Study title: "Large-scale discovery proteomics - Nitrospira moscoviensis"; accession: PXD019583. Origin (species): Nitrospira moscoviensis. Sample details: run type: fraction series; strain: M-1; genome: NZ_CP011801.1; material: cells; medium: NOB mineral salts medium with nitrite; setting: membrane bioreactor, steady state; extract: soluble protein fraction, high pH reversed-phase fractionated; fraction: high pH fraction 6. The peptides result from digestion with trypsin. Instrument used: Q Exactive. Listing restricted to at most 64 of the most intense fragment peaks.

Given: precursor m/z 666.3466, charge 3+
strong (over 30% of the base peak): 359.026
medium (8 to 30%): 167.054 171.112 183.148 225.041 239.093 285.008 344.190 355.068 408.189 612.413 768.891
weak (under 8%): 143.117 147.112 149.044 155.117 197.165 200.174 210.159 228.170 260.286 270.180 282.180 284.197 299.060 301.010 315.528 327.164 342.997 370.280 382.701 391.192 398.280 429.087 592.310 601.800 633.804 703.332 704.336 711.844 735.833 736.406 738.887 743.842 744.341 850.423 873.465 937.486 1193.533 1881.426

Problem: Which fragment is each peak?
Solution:
147.112 y1 +K
408.189 y3 +NM(ox)
592.310 y5 +AL
633.804 y12²⁺
743.842 y14²⁺ +GY
228.170 b2 +KV
398.280 b4 +AV
738.887 b15²⁺
344.190 y3-CH4SO
736.406 y7-CH4SO
873.465 y8-CH4SO
601.800 y12-CH4SO²⁺
711.844 y14-CH4SO²⁺
210.159 b2-H2O
282.180 b3-NH3
200.174 a2
370.280 a4
744.341 y14²⁺ M+1

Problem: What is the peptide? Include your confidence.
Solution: KVAVIGYGSQGHAHALNM(ox)K
How sure: secure, 99%